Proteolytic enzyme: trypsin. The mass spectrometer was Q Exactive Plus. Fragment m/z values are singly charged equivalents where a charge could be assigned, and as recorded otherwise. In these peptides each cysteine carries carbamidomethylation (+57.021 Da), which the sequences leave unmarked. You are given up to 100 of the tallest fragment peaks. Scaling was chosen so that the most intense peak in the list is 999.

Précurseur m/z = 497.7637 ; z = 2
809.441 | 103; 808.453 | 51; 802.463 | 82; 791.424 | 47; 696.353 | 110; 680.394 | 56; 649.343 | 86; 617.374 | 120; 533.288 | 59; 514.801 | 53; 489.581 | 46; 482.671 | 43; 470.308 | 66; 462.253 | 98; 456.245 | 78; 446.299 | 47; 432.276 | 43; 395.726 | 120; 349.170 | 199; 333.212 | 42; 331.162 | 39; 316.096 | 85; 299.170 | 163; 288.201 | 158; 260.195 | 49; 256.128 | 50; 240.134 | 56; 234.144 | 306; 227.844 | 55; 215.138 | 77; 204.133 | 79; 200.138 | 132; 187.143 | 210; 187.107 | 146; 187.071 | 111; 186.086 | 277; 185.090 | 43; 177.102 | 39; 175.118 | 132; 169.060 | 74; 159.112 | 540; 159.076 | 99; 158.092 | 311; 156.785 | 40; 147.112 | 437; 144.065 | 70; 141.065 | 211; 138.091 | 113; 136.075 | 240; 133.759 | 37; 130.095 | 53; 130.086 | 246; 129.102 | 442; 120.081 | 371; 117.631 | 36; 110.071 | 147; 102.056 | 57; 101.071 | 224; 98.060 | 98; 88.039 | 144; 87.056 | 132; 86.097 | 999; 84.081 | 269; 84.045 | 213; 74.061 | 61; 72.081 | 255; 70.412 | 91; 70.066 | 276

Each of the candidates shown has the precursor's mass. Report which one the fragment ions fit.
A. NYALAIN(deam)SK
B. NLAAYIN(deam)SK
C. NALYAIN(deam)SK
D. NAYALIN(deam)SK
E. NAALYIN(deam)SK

C; NALYAIN(deam)SK. The b and y ion matches total 5 for A, 6 for B, 9 for C, 6 for D and 6 for E.

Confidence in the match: secure
Identified fragments: 147.112: y1 +K, 234.144: y2 +S, 349.170: y3 +N(deam), 462.253: y4 +I, 533.288: y5 +A, 696.353: y6 +Y, 809.441: y7 +L, 186.086: b2 +NA, 299.170: b3 +L, 129.102: y1-H2O, 130.086: y1-NH3, 331.162: y3-H2O, 791.424: y7-H2O, 169.060: b2-NH3, 87.056: a1, 158.092: a2, 84.081: imm(K-NH3), 86.097: imm(L/I), 136.075: imm(Y)